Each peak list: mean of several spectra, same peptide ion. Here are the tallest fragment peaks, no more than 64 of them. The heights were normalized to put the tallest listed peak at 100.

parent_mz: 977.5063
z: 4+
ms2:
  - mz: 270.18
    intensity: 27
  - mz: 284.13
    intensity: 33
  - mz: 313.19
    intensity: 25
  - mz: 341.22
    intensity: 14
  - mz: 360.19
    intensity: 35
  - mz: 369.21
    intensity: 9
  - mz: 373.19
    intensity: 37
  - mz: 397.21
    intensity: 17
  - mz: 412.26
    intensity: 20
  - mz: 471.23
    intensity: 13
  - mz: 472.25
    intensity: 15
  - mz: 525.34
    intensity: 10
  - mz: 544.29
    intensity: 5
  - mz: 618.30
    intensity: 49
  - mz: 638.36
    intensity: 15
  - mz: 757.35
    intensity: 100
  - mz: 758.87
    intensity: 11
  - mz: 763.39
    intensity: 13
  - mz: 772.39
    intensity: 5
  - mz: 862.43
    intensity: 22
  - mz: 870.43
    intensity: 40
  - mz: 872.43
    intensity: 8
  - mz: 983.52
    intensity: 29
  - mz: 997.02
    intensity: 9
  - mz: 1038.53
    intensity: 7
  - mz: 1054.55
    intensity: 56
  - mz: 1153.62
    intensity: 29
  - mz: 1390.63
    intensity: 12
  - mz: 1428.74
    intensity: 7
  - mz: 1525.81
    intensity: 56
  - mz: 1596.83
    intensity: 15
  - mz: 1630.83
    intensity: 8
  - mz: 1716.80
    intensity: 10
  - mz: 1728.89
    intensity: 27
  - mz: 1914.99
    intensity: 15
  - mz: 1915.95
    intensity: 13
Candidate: VVAAAIEQNYDERGIVWPDAIAPFQVAILPMNMHK
ID confidence: good
Also possible: none
Modified residues: none
Elemental formula: C178H276N46O49S2
Bond coverage: 15 of 34
From protein: Proline--tRNA ligase (proS, P16659)
Location: 451-485
Protein's organism: Escherichia coli
Labelled peaks: 270.18 b3 | 284.13 int(PDA) | 313.19 int(VAAA) | 341.22 b4 | 373.19 int(PFQ) | 397.21 y3-18 | 412.26 b5 | 472.25 int(PFQV) | 525.34 b6 | 757.35 y6 | 758.87 b14^2+ | 870.43 y7 | 983.52 y8 | 997.02 y18^2+ | 1054.55 y9 | 1153.62 y10 | 1428.74 y12 | 1525.81 y13 | 1596.83 y14 | 1728.89 b16 | 1914.99 b17

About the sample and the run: The sample is from Escherichia coli. Fragmentation by HCD.